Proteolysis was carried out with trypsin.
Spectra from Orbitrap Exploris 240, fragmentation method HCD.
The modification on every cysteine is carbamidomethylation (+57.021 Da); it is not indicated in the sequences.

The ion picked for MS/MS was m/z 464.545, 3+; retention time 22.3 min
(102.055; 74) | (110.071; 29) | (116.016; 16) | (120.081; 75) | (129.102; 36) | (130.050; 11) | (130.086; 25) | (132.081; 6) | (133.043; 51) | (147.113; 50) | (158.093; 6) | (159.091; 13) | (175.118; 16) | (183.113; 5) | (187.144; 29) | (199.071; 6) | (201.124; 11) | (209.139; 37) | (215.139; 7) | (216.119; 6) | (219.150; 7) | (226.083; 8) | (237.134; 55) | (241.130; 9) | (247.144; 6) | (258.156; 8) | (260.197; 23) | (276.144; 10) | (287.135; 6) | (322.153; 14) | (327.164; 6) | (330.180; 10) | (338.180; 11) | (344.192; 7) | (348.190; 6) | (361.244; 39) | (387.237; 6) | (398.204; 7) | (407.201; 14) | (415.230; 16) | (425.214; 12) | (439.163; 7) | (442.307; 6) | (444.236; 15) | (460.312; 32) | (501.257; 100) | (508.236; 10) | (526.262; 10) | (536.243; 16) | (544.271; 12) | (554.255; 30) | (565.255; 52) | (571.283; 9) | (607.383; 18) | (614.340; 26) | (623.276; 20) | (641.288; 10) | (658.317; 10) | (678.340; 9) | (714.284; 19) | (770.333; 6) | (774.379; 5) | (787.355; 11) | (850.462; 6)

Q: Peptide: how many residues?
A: Residue count: 11.

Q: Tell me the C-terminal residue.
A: The residue is arginine (R).

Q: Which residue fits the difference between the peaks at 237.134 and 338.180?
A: The interval measures 101.046 and matches threonine (T), residue mass 101.048.

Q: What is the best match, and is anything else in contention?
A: HVTSECLGWM[+15.9949]R - 99%

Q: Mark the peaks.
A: y_4-CH4SO (501.257) | E immonium (102.055) | b_2 (237.134) | y_4 (565.255) | C(cam) immonium (133.043) | a_2 (209.139) | b_5 (554.255) | H immonium (110.071) | y_5-CH4SO (614.340) | b_6 (714.284) | b_5-H2O (536.243) | y_1 (175.118) | y_3-CH4SO (444.236) | b_4-H2O (407.201) | y_2 (322.153) | W immonium (159.091) | b_4 (425.214) | b_3 (338.180) | a_5 (526.262) | y_3 (508.236) | y_5 (678.340) | y_2-CH4SO (258.156) | y_1-NH3 (158.093)